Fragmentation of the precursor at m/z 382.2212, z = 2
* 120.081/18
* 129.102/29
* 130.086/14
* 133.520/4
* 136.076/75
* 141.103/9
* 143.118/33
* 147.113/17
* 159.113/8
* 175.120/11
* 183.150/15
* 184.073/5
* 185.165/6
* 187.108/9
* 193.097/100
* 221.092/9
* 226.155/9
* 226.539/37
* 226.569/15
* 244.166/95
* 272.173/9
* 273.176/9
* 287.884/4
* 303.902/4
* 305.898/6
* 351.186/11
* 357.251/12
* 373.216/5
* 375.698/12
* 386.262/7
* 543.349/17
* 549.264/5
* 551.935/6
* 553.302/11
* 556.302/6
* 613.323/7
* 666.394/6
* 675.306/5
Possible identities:
- GYSVIPK: probable
PTMs: none | Molecular formula: C36H58N8O10 | Calculated mass: 762.4276 Da | Precursor mass error: +0.3 ppm | Intensity explained: 60% | Cleavages seen: 4 of 6 | Residues the ladder does not order: G1-Y2, S3-V4
Peak annotations: 147.11: y1 | 244.17: y2 | 357.25: y3 | 543.35: y5 | 221.09: b2 | 129.10: y1-H2O | 130.09: y1-NH3 | 226.16: y2-H2O | 193.10: a2 | 373.22: precursor-H2O 2+ | 159.11: internal-SV-CO | 187.11: internal-SV | 136.08: immonium Y

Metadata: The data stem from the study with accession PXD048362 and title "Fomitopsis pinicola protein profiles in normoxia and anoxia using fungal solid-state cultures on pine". The material is from Fomitopsis pinicola. enzyme=trypsin. Instrument | Orbitrap Exploris 480.